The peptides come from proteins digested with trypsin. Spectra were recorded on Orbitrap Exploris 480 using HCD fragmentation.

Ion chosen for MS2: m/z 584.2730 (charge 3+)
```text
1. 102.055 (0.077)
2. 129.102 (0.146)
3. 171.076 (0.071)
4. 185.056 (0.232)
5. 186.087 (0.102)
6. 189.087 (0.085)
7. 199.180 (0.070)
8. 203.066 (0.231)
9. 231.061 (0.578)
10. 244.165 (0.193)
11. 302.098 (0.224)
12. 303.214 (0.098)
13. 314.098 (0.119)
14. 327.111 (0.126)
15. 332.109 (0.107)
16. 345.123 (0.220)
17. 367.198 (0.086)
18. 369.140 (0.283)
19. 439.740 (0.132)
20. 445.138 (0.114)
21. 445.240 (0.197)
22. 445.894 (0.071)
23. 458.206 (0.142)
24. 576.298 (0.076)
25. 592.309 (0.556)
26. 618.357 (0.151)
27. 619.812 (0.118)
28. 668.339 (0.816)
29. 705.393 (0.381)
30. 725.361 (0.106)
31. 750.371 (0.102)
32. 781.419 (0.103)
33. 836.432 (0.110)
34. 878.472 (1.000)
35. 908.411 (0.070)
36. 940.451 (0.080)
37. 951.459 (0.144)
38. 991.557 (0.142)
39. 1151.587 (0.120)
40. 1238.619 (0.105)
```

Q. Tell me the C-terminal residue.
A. K, lysine.

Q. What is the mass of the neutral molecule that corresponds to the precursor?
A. Result 1749.797 Da; calc: (m/z − 1.00728) × 3.

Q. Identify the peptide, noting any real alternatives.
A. {"DDANPSC[Carbamidomethyl]LPYSIDRK": 0.99}

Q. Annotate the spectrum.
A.
y2 +RK: 303.214
y5 +SID: 618.357
y6 +Y: 781.419
y7 +P: 878.472
y7^2: 439.740
y8 +L: 991.557
y9 +C[Carbamidomethyl]: 1151.587
y9^2: 576.298
y10 +S: 1238.619
y10^2: 619.812
y11^2 +P: 668.339
y12^2 +N: 725.361
b2 +DD: 231.061
b3 +A: 302.098
y1-H2O: 129.102
a2: 203.066
int(AN): 186.087
int(PSC[Carbamidomethyl]-H2O): 327.111
int(PSC[Carbamidomethyl]): 345.123
int(PSC[Carbamidomethyl]L): 458.206
Probable second peptide in the scan: ESDMLFSNPK, 2+, precursor 584.27. Ions: y2 244.165, b3 332.109, y4 445.240, y5 592.309, y6 705.393, y7 836.432, y8 951.459